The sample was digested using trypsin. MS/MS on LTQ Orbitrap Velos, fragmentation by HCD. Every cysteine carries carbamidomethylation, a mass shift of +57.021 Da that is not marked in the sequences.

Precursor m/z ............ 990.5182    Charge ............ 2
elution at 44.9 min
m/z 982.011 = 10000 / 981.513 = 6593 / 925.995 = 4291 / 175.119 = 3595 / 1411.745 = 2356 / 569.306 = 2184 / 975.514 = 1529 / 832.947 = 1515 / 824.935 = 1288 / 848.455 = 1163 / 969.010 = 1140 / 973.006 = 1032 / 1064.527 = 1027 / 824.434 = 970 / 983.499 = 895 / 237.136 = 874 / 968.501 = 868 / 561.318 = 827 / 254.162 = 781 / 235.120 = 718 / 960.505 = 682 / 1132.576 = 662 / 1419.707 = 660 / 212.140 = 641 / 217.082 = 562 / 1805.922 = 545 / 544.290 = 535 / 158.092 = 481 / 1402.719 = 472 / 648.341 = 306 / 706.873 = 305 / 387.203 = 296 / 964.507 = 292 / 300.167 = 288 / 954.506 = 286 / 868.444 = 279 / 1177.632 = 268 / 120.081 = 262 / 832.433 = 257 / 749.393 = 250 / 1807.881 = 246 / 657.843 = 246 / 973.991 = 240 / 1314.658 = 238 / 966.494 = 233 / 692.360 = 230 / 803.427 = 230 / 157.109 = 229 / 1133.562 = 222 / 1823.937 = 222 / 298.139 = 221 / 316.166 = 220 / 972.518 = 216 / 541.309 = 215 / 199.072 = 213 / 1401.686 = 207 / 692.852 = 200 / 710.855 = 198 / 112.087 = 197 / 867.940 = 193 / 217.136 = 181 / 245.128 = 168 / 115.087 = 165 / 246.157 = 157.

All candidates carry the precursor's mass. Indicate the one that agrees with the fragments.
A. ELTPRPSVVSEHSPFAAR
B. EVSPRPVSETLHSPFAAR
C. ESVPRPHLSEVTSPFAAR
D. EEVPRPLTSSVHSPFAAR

Option: C; peptide: ESVPRPHLSEVTSPFAAR.

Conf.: very strong
Ions assigned:
112.087 → imm R-NH3
120.081 → imm F
157.109 → y1-H2O
158.092 → y1-NH3
175.119 → y1
199.072 → b2-H2O
217.082 → b2
217.136 → PF-CO internal
235.120 → PH internal
245.128 → PF internal
246.157 → y2
254.162 → PR internal
298.139 → b3-H2O
300.167 → y3-NH3
316.166 → PFA internal
387.203 → PFAA internal
541.309 → a5
544.290 → y5-NH3
561.318 → y5
569.306 → b5
648.341 → y6
657.843 → y12++
749.393 → y7
803.427 → b7
824.434 → y15-NH3++
824.935 → y15-NH3++ iso1
832.433 → b15++
832.947 → y15++
848.455 → y8
867.940 → b16++
868.444 → b16++ iso1
925.995 → y17++
981.513 → prec-H2O++
982.011 → prec-NH3++
1064.527 → y10
1132.576 → b10
1177.632 → y11
1314.658 → y12
1401.686 → b13-H2O
1402.719 → b13-NH3
1411.745 → y13
1419.707 → b13
1805.922 → b17